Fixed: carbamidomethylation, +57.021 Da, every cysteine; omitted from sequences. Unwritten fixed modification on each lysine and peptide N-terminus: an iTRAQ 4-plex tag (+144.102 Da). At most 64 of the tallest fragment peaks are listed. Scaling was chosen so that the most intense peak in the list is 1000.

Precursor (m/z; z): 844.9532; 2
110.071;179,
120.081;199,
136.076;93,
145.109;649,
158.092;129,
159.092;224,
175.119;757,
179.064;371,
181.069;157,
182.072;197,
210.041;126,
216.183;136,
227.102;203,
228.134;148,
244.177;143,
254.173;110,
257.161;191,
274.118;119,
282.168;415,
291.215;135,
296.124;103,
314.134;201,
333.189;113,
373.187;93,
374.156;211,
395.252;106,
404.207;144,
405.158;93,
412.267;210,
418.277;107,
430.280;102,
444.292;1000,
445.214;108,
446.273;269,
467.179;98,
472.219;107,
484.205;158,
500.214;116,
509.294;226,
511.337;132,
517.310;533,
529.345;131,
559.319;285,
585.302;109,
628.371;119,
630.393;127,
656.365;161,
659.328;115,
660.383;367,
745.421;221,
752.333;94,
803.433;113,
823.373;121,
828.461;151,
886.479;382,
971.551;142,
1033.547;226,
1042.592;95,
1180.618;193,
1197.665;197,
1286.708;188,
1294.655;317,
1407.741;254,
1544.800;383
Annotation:
ion	m/z
y1+	175.119
y5+	660.383
y7+	886.479
y8+	1033.547
y9+	1180.618
y10+	1294.655
y11+	1407.741
b1+	282.168
b2+	395.252
b3+	509.294
b4+	656.365
b5+	803.433
y1-NH3+	158.092
y2-NH3+	257.161
a1+	254.173
a4+	628.371
internal PES-H2O	296.124
internal PES	314.134
internal PESW	500.214
imm H	110.071
imm F	120.081
imm W	159.092
tag ion	145.109
Sequence: HINFFPESWLVR (very high, 99%)
Modified residues: only the fixed ones
Chemical formula: C79[13C]3H117N20[15N]O18
Calculated monoisotopic mass: 1687.8956 Da
Share of listed intensity explained: 43%
Bond coverage: 7 of 11
Taxon: Mus musculus
Precursor neutral mass: 1687.892 Da

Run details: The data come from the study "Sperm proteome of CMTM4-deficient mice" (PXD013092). Species of origin: Mus musculus. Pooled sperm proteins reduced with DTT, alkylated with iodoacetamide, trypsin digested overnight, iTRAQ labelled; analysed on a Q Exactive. Peptides were generated by digestion with trypsin. The instrument used was Q Exactive.